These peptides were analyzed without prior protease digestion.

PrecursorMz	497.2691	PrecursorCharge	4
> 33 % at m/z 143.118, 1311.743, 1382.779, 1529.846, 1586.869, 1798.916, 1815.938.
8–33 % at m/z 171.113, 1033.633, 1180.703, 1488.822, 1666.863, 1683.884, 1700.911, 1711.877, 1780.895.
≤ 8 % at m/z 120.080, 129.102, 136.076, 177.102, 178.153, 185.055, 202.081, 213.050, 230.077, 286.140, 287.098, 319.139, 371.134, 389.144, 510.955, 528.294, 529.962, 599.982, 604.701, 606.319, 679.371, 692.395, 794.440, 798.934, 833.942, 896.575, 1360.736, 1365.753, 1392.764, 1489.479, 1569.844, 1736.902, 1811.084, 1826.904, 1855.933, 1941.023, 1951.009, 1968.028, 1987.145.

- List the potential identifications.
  {"GLDNGFAMFHKVRIPRQ": "99%"}

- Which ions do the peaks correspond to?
  896.575 = y(7), 1033.633 = y(8), 1180.703 = y(9), 1311.743 = y(10), 1382.779 = y(11), 1529.846 = y(12), 1586.869 = y(13), 1700.911 = y(14), 1815.938 = y(15), 171.113 = b(2), 286.140 = b(3), 1683.884 = b(15), 1365.753 = y(11)-NH3, 1569.844 = y(13)-NH3, 1798.916 = y(15)-NH3, 143.118 = a(2), 202.081 = int DN-CO, 230.077 = int DN, 287.098 = int DNG, 319.139 = int NGF, 120.080 = immonium F